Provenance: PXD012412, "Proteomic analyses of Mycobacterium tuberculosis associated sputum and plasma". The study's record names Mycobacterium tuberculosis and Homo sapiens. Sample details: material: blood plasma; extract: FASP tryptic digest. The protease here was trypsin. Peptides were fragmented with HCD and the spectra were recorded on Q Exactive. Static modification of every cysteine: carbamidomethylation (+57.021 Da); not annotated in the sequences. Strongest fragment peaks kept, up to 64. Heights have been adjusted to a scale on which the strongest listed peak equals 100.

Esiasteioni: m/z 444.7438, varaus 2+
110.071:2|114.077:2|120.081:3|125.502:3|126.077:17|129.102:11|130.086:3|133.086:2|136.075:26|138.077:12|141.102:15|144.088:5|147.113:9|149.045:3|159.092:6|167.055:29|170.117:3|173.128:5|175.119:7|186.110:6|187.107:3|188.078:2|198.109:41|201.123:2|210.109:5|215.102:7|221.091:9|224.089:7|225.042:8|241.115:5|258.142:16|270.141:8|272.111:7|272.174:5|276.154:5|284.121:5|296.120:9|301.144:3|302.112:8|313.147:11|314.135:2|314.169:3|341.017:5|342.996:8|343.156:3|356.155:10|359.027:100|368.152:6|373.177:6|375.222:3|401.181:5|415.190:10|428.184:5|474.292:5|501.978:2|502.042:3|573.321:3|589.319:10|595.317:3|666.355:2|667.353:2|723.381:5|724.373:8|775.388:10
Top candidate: IWDVVEK (confidence 99%)
Error: -2.5 ppm
Cleavages seen: 6 of 6
Neutral mass: 887.473 Da
Order taken from the database: none
Annotated peaks: y2-18 258.142, y1-18 129.102, y5 589.319, y6 775.388, b3 415.190, y1 147.113, b6-18 724.373, Imm-W 159.092, y2 276.154, y4 474.292, a2 272.174, b5-18 595.317, y3 375.222, y1-17 130.086